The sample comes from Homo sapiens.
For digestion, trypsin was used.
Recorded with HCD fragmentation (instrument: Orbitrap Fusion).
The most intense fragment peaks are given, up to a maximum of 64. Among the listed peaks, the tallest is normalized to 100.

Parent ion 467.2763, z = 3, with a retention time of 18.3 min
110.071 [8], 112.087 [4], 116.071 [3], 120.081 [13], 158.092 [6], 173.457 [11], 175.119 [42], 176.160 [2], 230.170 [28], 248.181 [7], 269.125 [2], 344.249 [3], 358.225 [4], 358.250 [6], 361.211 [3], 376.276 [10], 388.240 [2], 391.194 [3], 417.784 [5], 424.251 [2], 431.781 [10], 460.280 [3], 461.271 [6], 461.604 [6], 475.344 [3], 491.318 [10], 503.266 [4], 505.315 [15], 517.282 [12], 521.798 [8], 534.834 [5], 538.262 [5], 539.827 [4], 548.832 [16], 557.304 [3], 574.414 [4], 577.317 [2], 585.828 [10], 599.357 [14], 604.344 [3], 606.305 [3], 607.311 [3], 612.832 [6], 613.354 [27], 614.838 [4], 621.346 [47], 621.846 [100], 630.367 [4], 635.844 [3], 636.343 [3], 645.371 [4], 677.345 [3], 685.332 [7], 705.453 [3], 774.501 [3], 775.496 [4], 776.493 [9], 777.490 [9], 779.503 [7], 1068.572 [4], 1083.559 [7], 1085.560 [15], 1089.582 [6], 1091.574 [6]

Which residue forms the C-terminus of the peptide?
Arginine (R).

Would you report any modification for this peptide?
Yes, the peptide is modified: a TMT 6/10/11-plex tag on the N-terminus and a TMT 6/10/11-plex tag on K2.

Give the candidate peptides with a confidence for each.
[+229.1629]-QK[+229.1629]FFSER (99%)

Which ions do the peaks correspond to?
112.09 R-NH3 immonium; 120.08 F immonium; 158.09 y1-NH3; 175.12 y1; 230.17 intact tag; 358.23 b1; 358.25 b2^2; 391.19 y3; 431.78 b3^2; 461.27 p-H2O^3; 461.60 p-NH3^3; 505.32 b4^2; 521.80 y6^2; 538.26 y4; 539.83 b5-H2O^2; 548.83 b5^2; 604.34 b6-H2O^2; 613.35 b6^2; 685.33 y5

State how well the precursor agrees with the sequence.
The calculated m/z equals 467.2748; accordingly, the error equals +3.2 ppm.

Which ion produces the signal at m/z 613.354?
At m/z 613.354 the ion is b6^2, which denotes the first 6 residues (QKFFSE), charge 2+.

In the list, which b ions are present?
b1, b2, b3, b4, b5 and b6.

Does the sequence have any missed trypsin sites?
1 altogether: after K2.